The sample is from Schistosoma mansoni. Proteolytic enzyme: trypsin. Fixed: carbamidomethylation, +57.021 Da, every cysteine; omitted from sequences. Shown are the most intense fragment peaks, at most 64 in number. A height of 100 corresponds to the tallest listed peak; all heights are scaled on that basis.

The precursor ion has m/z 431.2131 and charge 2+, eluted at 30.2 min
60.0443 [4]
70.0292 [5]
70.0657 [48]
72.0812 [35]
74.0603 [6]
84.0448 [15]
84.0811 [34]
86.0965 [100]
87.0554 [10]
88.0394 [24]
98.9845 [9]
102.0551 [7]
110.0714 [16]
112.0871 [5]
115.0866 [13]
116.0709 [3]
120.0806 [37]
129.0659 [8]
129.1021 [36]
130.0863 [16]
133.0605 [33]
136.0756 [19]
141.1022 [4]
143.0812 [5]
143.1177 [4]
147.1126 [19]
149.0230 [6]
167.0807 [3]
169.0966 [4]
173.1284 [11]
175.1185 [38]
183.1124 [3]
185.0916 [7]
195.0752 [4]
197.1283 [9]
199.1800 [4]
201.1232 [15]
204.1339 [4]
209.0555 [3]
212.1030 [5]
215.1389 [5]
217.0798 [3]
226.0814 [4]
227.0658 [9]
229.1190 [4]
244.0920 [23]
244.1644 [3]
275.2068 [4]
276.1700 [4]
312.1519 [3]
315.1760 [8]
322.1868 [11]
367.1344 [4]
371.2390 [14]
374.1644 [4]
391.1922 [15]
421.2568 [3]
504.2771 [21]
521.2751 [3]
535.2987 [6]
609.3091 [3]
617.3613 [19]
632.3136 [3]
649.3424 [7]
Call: DPNNVFR [very strong]
Monoisotopic mass: 860.4141 Da
Precursor error: -2.8 ppm
Intensity explained: 29%
Species: Schistosoma mansoni
Stretches of unproven order: D1-P2
Assigned peaks: 70.0657 = imm(P) | 72.0812 = imm(V) | 87.0554 = imm(N) | 88.0394 = a1 | 112.0871 = imm(R-NH3) | 120.0806 = imm(F) | 175.1185 = y1 | 185.0916 = a2 | 195.0752 = b2-H2O | 322.1868 = y2 | 421.2568 = y3 | 535.2987 = y4 | 632.3136 = y5-NH3 | 649.3424 = y5